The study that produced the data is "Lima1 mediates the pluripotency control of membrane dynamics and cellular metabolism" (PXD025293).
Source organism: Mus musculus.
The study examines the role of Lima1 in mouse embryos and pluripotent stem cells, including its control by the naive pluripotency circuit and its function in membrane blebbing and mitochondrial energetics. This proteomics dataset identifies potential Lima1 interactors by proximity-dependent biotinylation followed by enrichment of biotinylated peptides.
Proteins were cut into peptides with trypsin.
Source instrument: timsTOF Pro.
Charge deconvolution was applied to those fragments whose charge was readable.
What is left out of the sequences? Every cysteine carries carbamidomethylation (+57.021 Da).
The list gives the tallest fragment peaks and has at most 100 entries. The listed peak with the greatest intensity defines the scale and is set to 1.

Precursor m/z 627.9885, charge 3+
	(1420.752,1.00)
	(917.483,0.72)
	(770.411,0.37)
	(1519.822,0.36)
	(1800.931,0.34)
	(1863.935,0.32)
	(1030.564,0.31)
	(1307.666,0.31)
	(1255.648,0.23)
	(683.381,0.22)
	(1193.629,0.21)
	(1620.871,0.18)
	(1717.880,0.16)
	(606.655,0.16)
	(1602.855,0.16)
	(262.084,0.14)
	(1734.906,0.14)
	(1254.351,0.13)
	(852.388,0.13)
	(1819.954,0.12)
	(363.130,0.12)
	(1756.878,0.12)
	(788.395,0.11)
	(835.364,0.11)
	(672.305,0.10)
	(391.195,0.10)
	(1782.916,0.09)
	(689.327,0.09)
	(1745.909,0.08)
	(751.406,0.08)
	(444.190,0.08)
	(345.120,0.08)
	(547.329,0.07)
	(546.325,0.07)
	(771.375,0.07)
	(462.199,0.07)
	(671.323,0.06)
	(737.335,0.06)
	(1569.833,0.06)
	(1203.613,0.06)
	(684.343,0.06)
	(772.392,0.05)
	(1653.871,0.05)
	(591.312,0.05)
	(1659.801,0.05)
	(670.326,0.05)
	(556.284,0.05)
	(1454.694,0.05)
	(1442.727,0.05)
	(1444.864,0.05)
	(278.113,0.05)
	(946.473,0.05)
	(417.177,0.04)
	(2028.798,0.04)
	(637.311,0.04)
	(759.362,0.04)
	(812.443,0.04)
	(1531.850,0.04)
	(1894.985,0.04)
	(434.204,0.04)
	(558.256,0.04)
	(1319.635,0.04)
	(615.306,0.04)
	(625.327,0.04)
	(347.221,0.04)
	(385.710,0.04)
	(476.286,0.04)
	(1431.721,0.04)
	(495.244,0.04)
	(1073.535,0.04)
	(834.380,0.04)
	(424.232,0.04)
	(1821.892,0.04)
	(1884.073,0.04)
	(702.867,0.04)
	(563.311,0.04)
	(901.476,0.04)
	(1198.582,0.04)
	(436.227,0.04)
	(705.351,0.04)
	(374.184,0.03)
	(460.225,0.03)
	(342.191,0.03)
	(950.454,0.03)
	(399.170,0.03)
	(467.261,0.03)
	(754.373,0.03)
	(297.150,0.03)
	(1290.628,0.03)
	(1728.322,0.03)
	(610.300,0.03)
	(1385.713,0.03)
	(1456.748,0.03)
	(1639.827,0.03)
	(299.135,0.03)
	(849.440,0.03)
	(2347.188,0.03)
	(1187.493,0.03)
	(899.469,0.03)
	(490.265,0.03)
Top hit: M[Oxidation]NTVLNYIFSHAQVTK
Confidence in the match: 99%
Mods: oxidation on M1
Chemical formula: C84H132N22O25S
Mass error: -1.0 ppm
Cleavages seen: 11 of 15
Organism: Mus musculus
Observed mass: 1880.944 Da
Cleavage: one end was not made by the enzyme
Marked peaks:
- b2, 262.084
- NY internal, 278.113
- b3-CH4SO, 299.135
- y6++, 342.191
- b3-H2O, 345.120
- b3, 363.130
- y7++, 385.710
- LNY internal, 391.195
- a4, 434.204
- HAQV internal, 436.227
- b4-H2O, 444.190
- b4, 462.199
- VLNY internal, 490.265
- y5, 546.325
- b5-NH3, 558.256
- precursor-CH4SO+++, 606.655
- b6-CH4SO, 625.327
- b6-H2O, 671.323
- b6-NH3, 672.305
- y6, 683.381
- b6, 689.327
- y13-H2O++, 751.406
- b13-H2O++, 759.362
- y7, 770.411
- b7-CH4SO, 788.395
- b7-H2O, 834.380
- b7-NH3, 835.364
- b7, 852.388
- y8-H2O, 899.469
- b8-CH4SO, 901.476
- y8, 917.483
- y9, 1030.564
- y10, 1193.629
- y11-NH3, 1290.628
- y11, 1307.666
- y12, 1420.752
- y13, 1519.822
- y14-H2O, 1602.855
- y14, 1620.871
- y15-NH3, 1717.880
- y15, 1734.906